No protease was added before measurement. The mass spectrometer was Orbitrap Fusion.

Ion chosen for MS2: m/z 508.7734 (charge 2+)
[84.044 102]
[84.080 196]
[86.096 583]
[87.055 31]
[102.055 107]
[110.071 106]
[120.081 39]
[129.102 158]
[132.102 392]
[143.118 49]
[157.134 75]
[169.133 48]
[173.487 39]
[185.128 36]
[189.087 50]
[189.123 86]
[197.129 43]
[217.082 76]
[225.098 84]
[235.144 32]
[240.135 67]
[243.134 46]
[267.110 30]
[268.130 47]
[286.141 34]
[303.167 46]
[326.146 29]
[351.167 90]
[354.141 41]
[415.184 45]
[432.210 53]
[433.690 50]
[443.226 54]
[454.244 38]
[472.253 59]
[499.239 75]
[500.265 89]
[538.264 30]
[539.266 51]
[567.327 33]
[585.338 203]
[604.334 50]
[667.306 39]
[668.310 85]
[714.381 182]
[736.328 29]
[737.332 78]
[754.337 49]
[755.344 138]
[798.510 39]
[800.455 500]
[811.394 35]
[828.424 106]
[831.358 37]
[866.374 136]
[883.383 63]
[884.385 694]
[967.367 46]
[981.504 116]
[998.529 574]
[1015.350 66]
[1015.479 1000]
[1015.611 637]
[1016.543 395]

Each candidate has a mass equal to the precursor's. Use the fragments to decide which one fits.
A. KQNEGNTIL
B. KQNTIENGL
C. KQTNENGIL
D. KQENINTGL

Answer: B

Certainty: secure
Fragment ions:
- imm E-18, 84.044
- imm K-17, 84.080
- imm L/I, 86.096
- imm N, 87.055
- imm E, 102.055
- y1, 132.102
- y2, 189.123
- b2-17, 240.135
- y3-17, 286.141
- y3, 303.167
- y4-17, 415.184
- y4, 432.210
- b8^2+, 443.226
- b4-18, 454.244
- b4, 472.253
- parent-17^2+, 500.265
- b5-18, 567.327
- b5, 585.338
- b6, 714.381
- b7-17, 811.394
- b7, 828.424
- parent, 1016.543